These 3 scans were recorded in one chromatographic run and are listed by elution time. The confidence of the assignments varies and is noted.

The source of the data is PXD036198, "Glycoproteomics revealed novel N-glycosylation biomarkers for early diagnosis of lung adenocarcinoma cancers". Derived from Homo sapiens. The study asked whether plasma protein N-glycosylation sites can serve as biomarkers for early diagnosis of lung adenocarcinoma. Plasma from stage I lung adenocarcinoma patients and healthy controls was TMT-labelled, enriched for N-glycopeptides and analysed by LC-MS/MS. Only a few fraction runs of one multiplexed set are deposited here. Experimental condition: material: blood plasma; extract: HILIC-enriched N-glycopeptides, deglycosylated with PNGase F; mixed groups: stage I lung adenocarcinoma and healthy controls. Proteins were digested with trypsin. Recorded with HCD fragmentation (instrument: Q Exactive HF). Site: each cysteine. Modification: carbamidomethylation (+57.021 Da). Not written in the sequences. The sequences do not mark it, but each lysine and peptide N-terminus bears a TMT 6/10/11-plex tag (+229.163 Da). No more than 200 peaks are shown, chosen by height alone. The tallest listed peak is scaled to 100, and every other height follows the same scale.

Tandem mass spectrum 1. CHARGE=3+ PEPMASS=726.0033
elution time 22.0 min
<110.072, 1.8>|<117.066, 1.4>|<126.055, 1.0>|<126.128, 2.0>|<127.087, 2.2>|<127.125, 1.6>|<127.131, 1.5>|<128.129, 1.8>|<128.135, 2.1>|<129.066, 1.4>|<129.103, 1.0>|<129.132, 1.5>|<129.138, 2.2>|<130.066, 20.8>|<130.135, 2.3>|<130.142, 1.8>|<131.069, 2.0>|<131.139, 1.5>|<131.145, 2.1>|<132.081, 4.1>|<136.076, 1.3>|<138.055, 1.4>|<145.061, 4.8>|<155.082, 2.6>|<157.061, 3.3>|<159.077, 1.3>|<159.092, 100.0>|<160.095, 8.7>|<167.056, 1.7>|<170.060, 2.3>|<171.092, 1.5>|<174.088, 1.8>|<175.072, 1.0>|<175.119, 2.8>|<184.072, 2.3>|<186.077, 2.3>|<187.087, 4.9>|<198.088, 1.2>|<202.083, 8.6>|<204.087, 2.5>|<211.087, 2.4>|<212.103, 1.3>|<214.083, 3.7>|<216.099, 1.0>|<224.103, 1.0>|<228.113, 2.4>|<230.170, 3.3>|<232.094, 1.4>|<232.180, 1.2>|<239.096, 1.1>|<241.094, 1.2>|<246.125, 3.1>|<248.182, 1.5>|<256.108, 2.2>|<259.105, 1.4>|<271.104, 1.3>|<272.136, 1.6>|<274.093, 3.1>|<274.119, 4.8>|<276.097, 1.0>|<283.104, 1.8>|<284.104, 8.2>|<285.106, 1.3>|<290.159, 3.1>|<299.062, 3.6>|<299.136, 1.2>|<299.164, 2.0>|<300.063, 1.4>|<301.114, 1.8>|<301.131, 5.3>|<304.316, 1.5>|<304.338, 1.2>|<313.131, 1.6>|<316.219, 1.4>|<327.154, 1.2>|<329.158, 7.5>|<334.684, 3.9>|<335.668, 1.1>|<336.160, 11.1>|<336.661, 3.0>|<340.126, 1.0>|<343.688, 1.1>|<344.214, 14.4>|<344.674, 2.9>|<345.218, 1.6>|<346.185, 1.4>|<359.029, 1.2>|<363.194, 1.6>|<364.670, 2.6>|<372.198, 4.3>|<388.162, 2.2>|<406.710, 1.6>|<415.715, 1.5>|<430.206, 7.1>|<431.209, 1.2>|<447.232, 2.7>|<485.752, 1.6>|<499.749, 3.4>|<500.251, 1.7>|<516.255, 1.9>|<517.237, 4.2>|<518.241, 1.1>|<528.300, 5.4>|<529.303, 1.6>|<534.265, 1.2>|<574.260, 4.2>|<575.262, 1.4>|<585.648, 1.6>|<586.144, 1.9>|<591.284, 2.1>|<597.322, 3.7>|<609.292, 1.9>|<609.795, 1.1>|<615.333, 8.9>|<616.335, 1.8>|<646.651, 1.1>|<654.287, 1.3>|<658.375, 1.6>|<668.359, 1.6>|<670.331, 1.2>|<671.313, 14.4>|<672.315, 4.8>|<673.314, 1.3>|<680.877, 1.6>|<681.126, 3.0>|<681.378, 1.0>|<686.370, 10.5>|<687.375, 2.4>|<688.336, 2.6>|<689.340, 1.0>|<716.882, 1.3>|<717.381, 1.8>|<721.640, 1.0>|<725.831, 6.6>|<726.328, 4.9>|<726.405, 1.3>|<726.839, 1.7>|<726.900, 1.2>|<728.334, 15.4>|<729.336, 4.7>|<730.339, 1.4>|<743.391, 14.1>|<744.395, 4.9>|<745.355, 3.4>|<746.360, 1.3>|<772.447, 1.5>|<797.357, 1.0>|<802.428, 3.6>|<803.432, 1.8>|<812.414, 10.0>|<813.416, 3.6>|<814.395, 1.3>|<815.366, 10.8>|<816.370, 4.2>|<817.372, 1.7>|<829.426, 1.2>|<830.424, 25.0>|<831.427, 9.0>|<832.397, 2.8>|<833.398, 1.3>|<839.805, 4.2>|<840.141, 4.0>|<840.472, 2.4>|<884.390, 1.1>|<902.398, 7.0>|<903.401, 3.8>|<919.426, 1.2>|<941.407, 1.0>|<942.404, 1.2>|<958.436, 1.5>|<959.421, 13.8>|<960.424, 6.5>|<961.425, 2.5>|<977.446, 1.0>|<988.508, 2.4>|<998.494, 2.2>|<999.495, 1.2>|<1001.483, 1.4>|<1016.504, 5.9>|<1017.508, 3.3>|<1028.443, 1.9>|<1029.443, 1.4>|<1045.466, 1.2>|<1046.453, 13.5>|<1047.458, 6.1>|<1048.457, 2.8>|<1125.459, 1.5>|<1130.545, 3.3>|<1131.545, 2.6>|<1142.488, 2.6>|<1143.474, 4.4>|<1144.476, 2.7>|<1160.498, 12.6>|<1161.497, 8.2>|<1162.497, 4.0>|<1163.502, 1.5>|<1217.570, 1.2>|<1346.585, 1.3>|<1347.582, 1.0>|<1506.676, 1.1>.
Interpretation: no peptide assigned

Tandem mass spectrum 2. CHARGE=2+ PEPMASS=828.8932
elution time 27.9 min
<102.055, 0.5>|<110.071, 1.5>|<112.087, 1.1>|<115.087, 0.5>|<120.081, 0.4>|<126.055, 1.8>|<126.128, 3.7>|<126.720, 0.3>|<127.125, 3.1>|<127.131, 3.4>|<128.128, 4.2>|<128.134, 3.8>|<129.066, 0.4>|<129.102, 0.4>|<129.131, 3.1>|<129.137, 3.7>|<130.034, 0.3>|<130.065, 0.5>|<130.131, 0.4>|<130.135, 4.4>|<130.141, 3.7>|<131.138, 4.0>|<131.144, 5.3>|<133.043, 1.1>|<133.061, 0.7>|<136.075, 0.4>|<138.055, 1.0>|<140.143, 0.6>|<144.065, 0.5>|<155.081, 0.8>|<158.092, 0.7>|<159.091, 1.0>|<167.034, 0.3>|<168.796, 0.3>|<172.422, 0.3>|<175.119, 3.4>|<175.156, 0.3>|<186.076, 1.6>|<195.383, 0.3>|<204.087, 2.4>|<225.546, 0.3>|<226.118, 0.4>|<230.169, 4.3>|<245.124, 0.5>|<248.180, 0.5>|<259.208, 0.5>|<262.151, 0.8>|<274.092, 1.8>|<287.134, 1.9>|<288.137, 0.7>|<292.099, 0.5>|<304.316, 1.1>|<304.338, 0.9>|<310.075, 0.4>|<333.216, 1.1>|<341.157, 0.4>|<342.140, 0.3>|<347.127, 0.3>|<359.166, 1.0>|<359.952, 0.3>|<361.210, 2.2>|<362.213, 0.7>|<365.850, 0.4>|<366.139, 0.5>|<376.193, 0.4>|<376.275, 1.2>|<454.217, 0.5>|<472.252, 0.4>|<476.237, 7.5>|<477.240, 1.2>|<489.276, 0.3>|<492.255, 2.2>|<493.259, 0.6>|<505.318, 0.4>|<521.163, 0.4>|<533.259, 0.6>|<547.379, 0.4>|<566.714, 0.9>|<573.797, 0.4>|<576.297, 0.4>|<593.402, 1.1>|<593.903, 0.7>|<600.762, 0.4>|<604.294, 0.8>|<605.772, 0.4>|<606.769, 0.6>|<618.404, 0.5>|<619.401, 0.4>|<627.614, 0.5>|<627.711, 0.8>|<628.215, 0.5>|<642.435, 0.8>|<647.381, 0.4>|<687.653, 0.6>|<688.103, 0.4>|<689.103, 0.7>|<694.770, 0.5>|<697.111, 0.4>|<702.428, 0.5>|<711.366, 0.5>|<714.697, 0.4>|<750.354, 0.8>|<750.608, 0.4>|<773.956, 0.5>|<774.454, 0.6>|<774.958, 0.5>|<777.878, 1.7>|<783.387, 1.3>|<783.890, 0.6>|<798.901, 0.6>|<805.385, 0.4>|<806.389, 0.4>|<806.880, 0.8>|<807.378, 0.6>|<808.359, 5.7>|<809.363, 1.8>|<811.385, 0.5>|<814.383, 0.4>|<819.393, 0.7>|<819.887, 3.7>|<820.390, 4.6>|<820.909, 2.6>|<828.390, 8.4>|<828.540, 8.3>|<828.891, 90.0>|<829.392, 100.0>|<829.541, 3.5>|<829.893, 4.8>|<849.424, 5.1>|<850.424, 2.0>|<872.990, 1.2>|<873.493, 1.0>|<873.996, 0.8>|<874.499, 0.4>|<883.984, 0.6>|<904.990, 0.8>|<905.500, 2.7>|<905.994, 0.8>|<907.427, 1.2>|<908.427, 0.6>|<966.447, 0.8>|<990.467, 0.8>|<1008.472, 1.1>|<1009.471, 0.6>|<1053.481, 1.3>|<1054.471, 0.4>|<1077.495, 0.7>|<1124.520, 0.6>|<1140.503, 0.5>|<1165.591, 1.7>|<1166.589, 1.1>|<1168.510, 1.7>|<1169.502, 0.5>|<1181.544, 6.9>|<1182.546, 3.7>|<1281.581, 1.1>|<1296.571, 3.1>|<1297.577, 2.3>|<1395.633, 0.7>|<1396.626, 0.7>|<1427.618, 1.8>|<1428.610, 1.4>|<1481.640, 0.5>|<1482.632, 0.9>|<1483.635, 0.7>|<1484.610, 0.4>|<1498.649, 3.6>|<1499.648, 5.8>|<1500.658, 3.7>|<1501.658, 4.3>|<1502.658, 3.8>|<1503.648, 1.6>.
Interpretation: MDGASN[Deamidated]VTCINSR with an M+2 precursor
Assignment confidence: 0.90
Labelled peaks: 112.09 (Imm-R-NH3), 126.13 (tag reporter), 127.13 (tag reporter), 127.13 (tag reporter), 128.13 (tag reporter), 128.13 (tag reporter), 129.13 (tag reporter), 129.14 (tag reporter), 130.13 (tag reporter), 130.14 (tag reporter), 130.14 (tag reporter), 131.14 (tag reporter), 131.14 (tag reporter), 133.04 (Imm-C(cam)), 158.09 (y1-NH3), 175.12 (y1), 230.17 (cleaved tag), 245.12 (y2-NH3), 262.15 (y2), 333.22 (a1), 359.17 (y3-NH3), 361.21 (b1), 362.21 (b1 isotope), 376.19 (y3), 472.25 (y4-NH3), 476.24 (b2), 477.24 (b2 isotope), 489.28 (y4), 533.26 (b3), 576.30 (a4), 604.29 (b4), 750.35 (y6), 849.42 (y7), 850.42 (y7 isotope)

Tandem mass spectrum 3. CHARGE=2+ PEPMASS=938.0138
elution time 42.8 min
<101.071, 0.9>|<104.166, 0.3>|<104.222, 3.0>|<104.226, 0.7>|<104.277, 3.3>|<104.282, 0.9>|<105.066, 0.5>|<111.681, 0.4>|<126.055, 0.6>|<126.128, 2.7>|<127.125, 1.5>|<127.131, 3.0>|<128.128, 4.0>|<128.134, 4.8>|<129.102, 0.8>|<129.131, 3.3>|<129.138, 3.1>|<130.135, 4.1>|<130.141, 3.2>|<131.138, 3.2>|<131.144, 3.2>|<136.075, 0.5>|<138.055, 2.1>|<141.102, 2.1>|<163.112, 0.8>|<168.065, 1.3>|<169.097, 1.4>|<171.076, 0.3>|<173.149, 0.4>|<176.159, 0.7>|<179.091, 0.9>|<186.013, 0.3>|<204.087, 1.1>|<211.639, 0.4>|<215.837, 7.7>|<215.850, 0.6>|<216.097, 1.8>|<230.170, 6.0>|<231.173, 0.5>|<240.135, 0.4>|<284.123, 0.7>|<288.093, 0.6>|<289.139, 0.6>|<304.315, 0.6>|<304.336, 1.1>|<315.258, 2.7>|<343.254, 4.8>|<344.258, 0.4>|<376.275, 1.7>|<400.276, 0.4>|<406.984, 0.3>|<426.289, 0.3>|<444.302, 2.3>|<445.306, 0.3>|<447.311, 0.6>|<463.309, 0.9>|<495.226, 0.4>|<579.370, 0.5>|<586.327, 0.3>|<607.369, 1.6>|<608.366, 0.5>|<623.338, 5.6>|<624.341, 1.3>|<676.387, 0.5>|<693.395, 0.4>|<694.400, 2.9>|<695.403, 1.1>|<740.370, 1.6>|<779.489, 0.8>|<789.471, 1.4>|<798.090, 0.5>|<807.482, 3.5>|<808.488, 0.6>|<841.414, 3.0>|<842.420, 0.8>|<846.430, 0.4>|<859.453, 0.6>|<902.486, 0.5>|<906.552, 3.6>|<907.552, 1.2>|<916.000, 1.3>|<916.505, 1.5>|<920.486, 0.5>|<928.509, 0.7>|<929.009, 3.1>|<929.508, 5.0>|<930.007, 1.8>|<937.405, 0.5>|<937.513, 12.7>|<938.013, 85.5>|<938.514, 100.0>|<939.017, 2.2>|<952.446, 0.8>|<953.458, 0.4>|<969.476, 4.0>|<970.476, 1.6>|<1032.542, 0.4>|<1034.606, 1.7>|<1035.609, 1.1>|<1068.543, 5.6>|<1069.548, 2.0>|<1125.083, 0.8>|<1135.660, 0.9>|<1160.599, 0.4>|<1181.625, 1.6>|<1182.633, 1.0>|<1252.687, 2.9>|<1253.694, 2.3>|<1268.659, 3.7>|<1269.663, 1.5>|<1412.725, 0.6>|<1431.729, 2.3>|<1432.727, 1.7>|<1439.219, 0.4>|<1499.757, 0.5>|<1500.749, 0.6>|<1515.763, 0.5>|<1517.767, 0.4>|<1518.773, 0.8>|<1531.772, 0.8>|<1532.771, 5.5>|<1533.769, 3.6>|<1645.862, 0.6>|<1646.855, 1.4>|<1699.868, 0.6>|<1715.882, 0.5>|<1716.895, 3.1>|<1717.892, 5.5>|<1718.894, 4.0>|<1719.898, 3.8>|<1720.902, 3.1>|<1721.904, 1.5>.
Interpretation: ITYSIVQTN[Deamidated]CSK with an M+2 precursor
Assignment confidence: 0.85
Labelled peaks: 101.07 (Imm-Q), 126.13 (tag reporter), 127.13 (tag reporter), 127.13 (tag reporter), 128.13 (tag reporter), 128.13 (tag reporter), 129.13 (tag reporter), 129.14 (tag reporter), 130.14 (tag reporter), 130.14 (tag reporter), 131.14 (tag reporter), 131.14 (tag reporter), 136.08 (Imm-Y), 230.17 (cleaved tag), 231.17 (cleaved tag isotope), 315.26 (a1), 343.25 (b1), 344.26 (b1 isotope), 376.28 (y1), 426.29 (b2-H2O), 444.30 (b2), 445.31 (b2 isotope), 463.31 (y2), 579.37 (a3), 607.37 (b3), 608.37 (b3 isotope), 623.34 (y3), 624.34 (y3 isotope), 676.39 (b4-H2O), 694.40 (b4), 695.40 (b4 isotope), 779.49 (a5), 789.47 (b5-H2O), 807.48 (b5), 808.49 (b5 isotope), 906.55 (b6), 907.55 (b6 isotope), 1034.61 (b7), 1035.61 (b7 isotope), 1135.66 (b8)